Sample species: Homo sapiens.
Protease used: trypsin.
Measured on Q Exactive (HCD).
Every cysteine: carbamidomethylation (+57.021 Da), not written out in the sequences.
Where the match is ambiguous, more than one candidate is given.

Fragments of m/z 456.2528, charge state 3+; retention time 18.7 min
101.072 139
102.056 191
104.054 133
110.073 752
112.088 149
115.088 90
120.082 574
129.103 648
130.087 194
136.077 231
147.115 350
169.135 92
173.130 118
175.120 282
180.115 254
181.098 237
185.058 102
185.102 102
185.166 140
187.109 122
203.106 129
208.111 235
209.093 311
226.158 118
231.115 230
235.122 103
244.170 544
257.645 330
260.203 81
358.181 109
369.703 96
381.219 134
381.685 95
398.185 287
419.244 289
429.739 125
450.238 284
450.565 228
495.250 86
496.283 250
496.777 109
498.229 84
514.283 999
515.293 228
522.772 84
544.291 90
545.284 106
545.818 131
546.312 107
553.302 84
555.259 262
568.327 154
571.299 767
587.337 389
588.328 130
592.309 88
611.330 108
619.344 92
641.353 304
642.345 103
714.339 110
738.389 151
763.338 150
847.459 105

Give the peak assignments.
mz,ion
147.115,y1 +K
244.170,y2 +P
381.219,y3 +H
544.291,y4 +Y
641.353,y5 +P
738.389,y6 +P
369.703,y6^2+
496.283,y8^2+ +RP
545.818,y9^2+ +V
619.344,y10^2+ +F
129.103,y1-18
130.087,y1-17
226.158,y2-18
358.181,b3-18
514.283,b4-18
257.645,b4-18^2+
611.330,b5-18
102.056,a1
450.238,p-18^3+
450.565,p-17^3+
235.122,internal HP
398.185,internal PYH
110.073,imm H
112.088,imm R-17
120.082,imm F
136.077,imm Y

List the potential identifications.
EFVRPPPYHPK (almost certain)

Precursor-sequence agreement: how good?
The computed m/z is 456.2471; the error is therefore +12.6 ppm.

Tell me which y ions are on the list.
y1, y2, y3, y4, y5, y6, y8, y9 and y10.

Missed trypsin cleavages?
None were missed.